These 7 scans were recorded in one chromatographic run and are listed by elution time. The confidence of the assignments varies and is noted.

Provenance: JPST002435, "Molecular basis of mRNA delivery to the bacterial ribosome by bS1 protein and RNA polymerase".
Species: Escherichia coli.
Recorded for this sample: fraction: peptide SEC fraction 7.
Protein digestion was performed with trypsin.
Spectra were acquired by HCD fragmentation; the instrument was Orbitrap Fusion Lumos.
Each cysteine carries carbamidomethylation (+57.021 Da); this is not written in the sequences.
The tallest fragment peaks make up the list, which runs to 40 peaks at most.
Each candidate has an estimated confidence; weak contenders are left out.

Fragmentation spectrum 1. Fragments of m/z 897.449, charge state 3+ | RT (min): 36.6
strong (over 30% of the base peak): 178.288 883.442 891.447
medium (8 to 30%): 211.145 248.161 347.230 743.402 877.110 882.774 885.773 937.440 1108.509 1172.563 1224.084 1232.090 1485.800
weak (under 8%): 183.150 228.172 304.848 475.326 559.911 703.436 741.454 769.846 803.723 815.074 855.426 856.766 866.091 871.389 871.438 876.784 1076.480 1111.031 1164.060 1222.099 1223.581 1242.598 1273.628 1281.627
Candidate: KVLESAIANAEHNDGADIDDLKVTK + an aluminium ion in place of three protons (+23.958 Da) (site open), 40%
Identified fragments: 211.145 [b2-NH3] | 228.172 [b2] | 248.161 [y2] | 347.230 [y3] | 475.326 [y4] | 703.436 [y6] | 741.454 [b7] | 871.389 [b17-H2O++] | 891.447 [p-H2O+++] | 1108.509 [b21++] | 1111.031 [y21++] | 1172.563 [b22++] | 1222.099 [b23++] | 1223.581 [y23-NH3++] | 1224.084 [y23-NH3++ 13C] | 1232.090 [y23++] | 1281.627 [y24++]

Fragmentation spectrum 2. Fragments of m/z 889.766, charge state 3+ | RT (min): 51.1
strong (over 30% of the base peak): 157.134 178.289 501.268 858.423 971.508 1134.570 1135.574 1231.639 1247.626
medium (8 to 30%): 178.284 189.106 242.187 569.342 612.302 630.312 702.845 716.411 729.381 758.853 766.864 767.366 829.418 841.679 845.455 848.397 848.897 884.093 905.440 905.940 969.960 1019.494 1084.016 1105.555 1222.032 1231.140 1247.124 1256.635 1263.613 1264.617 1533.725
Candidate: VRELAFEQMNNAEYIEVEPEQK selected as M+1, 50% / VRELAFEQMN[Deamidated]NAEYIEVEPEQK, 15% / VRELAFEQ[Deamidated]MNNAEYIEVEPEQK, 15% / VRELAFEQMNN[Deamidated]AEYIEVEPEQK, 5%
Identified fragments, taking the likeliest candidate: 501.268 [y4] | 569.342 [b5] | 612.302 [y5-H2O] | 630.312 [y5] | 716.411 [b6] | 729.381 [y6] | 766.864 [b13++] | 767.366 [b13++ 13C] | 845.455 [b7] | 848.397 [b14++] | 848.897 [b14++ 13C] | 858.423 [y7] | 971.508 [y8] | 1134.570 [y9] | 1135.574 [y9 13C] | 1263.613 [y10] | 1264.617 [y10 13C]

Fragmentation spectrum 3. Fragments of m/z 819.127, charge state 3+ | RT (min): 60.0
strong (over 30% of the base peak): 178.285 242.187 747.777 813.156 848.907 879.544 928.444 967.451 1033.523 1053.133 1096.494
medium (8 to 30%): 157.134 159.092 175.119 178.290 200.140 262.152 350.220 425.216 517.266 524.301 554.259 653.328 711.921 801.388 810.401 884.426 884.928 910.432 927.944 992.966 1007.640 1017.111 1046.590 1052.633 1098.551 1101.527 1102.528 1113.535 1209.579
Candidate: no confident match

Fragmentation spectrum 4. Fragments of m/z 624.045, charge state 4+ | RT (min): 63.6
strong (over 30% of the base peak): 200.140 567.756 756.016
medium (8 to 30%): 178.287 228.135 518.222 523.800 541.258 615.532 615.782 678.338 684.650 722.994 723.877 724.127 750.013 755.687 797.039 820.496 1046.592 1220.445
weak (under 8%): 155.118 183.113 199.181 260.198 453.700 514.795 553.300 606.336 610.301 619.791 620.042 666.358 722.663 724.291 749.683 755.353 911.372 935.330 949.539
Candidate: NIVDGNHQMEPGMPESFNVLLK + an aluminium ion in place of three protons (+23.958 Da) (site open), 40%
Identified fragments: 200.140 [a2] | 228.135 [b2] | 260.198 [y2] | 514.795 [y9-H2O++] | 523.800 [y9++] | 619.791 [p-NH3++++] | 620.042 [p-NH3++++ 13C] | 666.358 [y12++] | 684.650 [y18+++] | 722.994 [y19+++] | 724.291 [b13++] | 756.016 [y20+++] | 820.496 [y7] | 949.539 [y8] | 1046.592 [y9]

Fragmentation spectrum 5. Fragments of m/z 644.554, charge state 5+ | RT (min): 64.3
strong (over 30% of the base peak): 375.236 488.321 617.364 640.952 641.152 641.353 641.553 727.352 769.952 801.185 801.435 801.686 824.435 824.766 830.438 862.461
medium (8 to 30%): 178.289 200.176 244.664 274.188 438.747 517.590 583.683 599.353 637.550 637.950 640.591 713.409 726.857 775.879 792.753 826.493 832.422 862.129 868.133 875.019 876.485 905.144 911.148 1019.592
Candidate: QPEVKEEKPE[Methyl]FDPILLRPVDDLELTVR, 10% / QPE[Methyl]VKEEKPEFDPILLRPVDDLELTVR, 10% / QPEVKE[Methyl]EKPEFDPILLRPVDDLELTVR, 10% / QPEVKEE[Methyl]KPEFDPILLRPVDDLELTVR, 10%
The peaks do not settle the modification site.
Identified fragments, taking the likeliest candidate: 244.664 [y4++] | 274.188 [y2] | 375.236 [y3] | 488.321 [y4] | 583.683 [y15+++] | 599.353 [y5-H2O] | 617.364 [y5] | 640.952 [p-H2O^5] | 641.152 [p-NH3^5] | 641.353 [p-NH3^5 13C] | 641.553 [p-NH3^5 13C2] | 713.409 [y12++] | 726.857 [b12-H2O++] | 727.352 [b12-NH3++] | 769.952 [y13++] | 775.879 [b13-NH3++] | 826.493 [y14++] | 830.438 [b21+++] | 832.422 [b14-NH3++] | 868.133 [b22+++] | 875.019 [y15++] | 911.148 [b23+++]

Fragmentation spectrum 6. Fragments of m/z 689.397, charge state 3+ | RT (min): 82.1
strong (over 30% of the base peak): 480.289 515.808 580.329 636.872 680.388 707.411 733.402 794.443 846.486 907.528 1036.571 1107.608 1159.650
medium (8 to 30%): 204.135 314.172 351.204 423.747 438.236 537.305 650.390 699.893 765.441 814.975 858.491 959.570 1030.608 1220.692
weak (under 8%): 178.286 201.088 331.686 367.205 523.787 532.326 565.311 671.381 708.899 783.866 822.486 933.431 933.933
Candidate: no reliable match

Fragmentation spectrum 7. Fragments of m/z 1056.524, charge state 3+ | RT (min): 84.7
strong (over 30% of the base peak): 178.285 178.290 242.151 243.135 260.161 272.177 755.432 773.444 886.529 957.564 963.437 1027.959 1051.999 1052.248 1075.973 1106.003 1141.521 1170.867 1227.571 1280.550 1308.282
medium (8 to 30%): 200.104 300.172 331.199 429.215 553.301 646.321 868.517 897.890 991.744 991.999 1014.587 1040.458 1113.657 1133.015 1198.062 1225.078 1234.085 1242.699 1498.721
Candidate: TSSLSILAIAGVEPYQEKPGEEYMNEAQL, 90%
Identified fragments: 200.104 [int(AQ)] | 242.151 [y2-H2O] | 243.135 [y2-NH3] | 260.161 [y2] | 331.199 [y3] | 646.321 [int(PYQEK)] | 755.432 [b8-H2O] | 773.444 [b8] | 868.517 [b9-H2O] | 886.529 [b9] | 957.564 [b10] | 963.437 [y16++] | 1014.587 [b11] | 1027.959 [y17++] | 1106.003 [y19++] | 1113.657 [b12] | 1133.015 [y20-NH3++] | 1141.521 [y20++] | 1198.062 [y21++] | 1225.078 [y22-NH3++] | 1242.699 [b13] | 1280.550 [y11]